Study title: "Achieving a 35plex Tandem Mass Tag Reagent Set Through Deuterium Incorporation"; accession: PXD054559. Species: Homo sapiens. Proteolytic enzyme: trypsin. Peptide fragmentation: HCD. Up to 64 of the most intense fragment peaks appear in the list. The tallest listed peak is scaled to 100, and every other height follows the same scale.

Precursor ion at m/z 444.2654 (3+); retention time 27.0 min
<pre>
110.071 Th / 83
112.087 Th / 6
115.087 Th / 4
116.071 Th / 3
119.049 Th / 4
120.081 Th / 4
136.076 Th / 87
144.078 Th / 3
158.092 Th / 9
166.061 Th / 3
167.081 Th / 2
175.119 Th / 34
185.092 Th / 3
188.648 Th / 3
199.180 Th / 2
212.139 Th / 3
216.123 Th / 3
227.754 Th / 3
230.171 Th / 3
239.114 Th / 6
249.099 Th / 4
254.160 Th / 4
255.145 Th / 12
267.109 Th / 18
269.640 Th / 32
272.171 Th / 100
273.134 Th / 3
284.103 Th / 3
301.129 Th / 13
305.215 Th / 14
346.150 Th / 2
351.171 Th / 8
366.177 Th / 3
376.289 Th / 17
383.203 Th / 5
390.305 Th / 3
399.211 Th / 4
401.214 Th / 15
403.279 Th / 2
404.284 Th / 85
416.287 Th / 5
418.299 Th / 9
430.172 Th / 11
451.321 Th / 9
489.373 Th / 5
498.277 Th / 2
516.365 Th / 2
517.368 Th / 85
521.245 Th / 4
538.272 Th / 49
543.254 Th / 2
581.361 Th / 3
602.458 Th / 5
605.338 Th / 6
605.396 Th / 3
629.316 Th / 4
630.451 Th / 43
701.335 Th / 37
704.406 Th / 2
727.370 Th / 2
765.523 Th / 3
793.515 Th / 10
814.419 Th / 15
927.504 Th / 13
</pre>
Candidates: {"(+304.21)-VLLYHEPR": 0.99}
Mods: a TMTpro tag on the N-terminus
Calculated monoisotopic mass: 1329.7730 Da
Error: +1.1 ppm
Bonds covered: 7 of 7
Neutral mass: 1329.774 Da
Fragment assignments:
110.07 → imm H
112.09 → imm R-NH3
136.08 → imm Y
158.09 → y1-NH3
175.12 → y1
239.11 → internal-HE-CO
249.10 → internal-HE-H2O
254.16 → y2-H2O
255.15 → y2-NH3
267.11 → internal-HE
269.64 → y4²⁺
272.17 → y2
273.13 → internal-YH-CO
301.13 → internal-YH
305.22 → whole tag
351.17 → y5²⁺
376.29 → a1
383.20 → y3-H2O
401.21 → y3
404.28 → b1
430.17 → internal-YHE
489.37 → a2
517.37 → b2
521.25 → y4-NH3
538.27 → y4
543.25 → internal-LYHE
602.46 → a3
630.45 → b3
701.34 → y5
765.52 → a4
793.52 → b4
814.42 → y6
927.50 → y7